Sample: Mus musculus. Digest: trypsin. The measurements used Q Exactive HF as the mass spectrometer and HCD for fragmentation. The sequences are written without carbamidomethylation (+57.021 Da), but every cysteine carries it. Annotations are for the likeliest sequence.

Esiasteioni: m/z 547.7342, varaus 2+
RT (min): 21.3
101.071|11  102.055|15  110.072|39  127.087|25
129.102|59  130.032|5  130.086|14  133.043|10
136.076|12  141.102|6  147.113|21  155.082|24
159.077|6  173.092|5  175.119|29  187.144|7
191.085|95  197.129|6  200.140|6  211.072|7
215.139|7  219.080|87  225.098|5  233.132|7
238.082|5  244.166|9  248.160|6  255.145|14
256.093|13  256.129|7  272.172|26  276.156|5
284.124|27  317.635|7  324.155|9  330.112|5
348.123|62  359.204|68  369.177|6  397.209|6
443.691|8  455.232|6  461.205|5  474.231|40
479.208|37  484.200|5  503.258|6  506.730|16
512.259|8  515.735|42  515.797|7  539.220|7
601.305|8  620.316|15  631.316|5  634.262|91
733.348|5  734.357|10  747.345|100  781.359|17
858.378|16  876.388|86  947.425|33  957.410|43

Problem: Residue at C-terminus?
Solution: Arginine, R.

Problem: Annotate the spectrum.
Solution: imm E 102.055; imm C(cam) 133.043; b2-64 155.082; y1 175.119; a2 191.085; b2 219.080; y2-17 255.145; y2 272.172; b3-64 284.124; y5^2 317.635; b3-18 330.112; b3 348.123; y3 359.204; b4-64 397.209; b4 461.205; y4 474.231; p-64^2 515.735; p-17^2 539.220; y5 634.262; y6 747.345; y7-18 858.378; y7 876.388; y8 947.425

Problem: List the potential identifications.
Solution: M[+15.9949]AELCDSPR, firm, 99%

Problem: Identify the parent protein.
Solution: Caspase-8 (Casp8, O89110), residues 207 to 215.

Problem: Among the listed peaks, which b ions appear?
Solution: b2, b3 and b4.

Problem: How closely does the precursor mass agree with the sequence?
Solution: By calculation the m/z is 547.7339, which means an error of +0.6 ppm.